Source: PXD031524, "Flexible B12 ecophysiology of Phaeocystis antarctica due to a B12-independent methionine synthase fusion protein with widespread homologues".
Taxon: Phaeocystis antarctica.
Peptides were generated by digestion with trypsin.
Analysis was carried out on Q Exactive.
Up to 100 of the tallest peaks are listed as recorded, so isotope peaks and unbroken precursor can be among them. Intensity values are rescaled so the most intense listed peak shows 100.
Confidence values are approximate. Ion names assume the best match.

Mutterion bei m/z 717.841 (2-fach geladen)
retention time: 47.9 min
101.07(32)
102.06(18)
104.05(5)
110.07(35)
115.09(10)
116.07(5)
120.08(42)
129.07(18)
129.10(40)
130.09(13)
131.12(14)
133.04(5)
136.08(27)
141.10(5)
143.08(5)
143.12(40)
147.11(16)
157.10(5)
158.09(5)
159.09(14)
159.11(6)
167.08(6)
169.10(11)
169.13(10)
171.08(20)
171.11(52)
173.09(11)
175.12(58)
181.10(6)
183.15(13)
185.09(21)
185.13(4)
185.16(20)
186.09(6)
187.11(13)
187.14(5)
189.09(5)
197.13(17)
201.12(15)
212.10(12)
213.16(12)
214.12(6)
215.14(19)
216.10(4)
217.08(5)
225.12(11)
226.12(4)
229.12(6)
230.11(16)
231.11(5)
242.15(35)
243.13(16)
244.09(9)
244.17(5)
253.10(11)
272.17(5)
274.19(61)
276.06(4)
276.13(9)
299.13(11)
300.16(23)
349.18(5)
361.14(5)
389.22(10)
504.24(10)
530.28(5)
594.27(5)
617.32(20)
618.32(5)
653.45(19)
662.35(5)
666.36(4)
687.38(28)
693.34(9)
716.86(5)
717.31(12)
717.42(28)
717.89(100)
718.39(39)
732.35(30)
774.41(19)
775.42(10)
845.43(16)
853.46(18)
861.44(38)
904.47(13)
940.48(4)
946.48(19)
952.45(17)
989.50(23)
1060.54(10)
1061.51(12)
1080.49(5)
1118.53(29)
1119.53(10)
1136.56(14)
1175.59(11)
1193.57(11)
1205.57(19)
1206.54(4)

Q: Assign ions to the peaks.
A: 101.07 = a2, 129.07 = b2, 158.09 = y1-NH3, 175.12 = y1, 212.10 = b3-H2O, 230.11 = b3, 231.11 = b3 M+1, 274.19 = y2, 299.13 = b4-H2O, 361.14 = int TSGD, 389.22 = y3, 504.24 = y4, 617.32 = y5, 732.35 = y6, 845.43 = y7, 946.48 = y8, 1061.51 = y9, 1118.53 = y10, 1119.53 = y10 M+1, 1205.57 = y11

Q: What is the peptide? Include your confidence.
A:
  GATSGDTLDLDDVR, probability 0.99

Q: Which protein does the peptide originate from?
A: phosphoribosyl-AMP cyclohydrolase (PANT1444_LOCUS16889, A0A7S0F3Q9), residues 73 to 86.

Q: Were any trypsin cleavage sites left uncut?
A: Zero missed sites.

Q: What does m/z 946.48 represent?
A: m/z 946.48 is due to y8, that is, the last 8 residues (TLDLDDVR), charge 1+.